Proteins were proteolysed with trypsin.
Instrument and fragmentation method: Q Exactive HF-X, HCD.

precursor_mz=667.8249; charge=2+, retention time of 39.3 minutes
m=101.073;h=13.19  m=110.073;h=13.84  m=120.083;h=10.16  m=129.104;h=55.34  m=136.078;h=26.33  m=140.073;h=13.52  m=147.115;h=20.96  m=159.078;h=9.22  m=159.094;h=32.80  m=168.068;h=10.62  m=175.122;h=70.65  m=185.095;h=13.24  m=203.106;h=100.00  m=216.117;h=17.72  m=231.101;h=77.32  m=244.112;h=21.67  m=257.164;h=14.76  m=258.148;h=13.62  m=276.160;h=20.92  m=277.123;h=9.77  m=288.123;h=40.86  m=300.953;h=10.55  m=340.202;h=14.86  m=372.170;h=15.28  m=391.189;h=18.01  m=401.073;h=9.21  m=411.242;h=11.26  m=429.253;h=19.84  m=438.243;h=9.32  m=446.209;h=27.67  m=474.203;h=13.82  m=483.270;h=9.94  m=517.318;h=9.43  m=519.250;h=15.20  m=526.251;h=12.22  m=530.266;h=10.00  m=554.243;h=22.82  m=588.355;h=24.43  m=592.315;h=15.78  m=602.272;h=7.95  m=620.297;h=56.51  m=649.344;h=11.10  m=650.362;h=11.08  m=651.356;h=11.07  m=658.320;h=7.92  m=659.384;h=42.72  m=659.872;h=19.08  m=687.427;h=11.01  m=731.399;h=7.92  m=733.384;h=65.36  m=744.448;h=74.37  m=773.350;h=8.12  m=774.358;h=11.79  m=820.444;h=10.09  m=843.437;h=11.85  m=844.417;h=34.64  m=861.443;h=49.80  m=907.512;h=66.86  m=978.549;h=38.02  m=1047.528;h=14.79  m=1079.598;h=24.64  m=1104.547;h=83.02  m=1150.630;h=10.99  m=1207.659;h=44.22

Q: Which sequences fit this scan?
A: TEGWQLTQDEK, probability 99%

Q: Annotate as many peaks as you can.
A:
101.073 imm Q
129.104 y1-H2O
147.115 y1
159.094 imm W
203.106 a2
216.117 int GW-CO
231.101 b2
244.112 int GW
258.148 y2-H2O
276.160 y2
288.123 b3
372.170 int GWQ
391.189 y3
446.209 a4
474.203 b4
519.250 y4
620.297 y5
733.384 y6
843.437 y7-H2O
844.417 y7-NH3
861.443 y7
1047.528 y8
1104.547 y9
Probable co-eluting peptide: KGATAYGVASALAR, 2+, precursor 668.38. Ions: y1 175.122, b3 257.164, b5 429.253, y5 517.318, y6 588.355, b6 592.315, b7 649.344, y7 687.427, y8 744.448, y9 907.512, y10 978.549, y11 1079.598, y13 1207.659